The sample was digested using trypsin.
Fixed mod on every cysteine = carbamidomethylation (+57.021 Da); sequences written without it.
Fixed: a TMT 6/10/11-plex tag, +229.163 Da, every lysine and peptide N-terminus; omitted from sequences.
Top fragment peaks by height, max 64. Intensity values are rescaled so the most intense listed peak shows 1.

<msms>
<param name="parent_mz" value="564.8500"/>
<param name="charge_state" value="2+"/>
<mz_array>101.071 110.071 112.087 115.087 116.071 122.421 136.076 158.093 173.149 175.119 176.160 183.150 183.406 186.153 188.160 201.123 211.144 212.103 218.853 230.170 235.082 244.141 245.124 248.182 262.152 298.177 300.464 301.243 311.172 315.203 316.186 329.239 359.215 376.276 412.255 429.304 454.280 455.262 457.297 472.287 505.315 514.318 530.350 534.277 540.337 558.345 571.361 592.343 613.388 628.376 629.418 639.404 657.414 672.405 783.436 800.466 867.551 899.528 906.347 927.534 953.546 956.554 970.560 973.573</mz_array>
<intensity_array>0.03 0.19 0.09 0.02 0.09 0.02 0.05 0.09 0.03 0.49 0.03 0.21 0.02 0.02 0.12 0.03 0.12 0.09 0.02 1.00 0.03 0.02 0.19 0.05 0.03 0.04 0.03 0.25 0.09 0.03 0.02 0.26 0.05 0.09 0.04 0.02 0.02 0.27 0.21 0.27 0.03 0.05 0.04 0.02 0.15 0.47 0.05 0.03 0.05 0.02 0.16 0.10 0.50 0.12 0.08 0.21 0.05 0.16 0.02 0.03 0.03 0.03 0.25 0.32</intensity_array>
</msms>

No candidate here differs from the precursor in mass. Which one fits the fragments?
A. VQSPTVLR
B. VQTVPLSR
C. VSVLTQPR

Answer: B

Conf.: confident, 99%
Labelled peaks: 101.071 (Imm-Q) | 112.087 (Imm-R-NH3) | 158.093 (y1-NH3) | 175.119 (y1) | 183.150 (int PL-CO) | 201.123 (int TV) | 211.144 (int PL) | 230.170 (cleaved tag) | 244.141 (y2-H2O) | 245.124 (y2-NH3) | 262.152 (y2) | 298.177 (int TVP) | 301.243 (a1) | 329.239 (b1) | 429.304 (a2) | 454.280 (y4-H2O) | 455.262 (y4-NH3) | 457.297 (b2) | 472.287 (y4) | 530.350 (a3) | 540.337 (b3-H2O) | 558.345 (b3) | 571.361 (y5) | 629.418 (a4) | 639.404 (b4-H2O) | 657.414 (b4) | 672.405 (y6) | 783.436 (y7-NH3) | 800.466 (y7) | 867.551 (b6)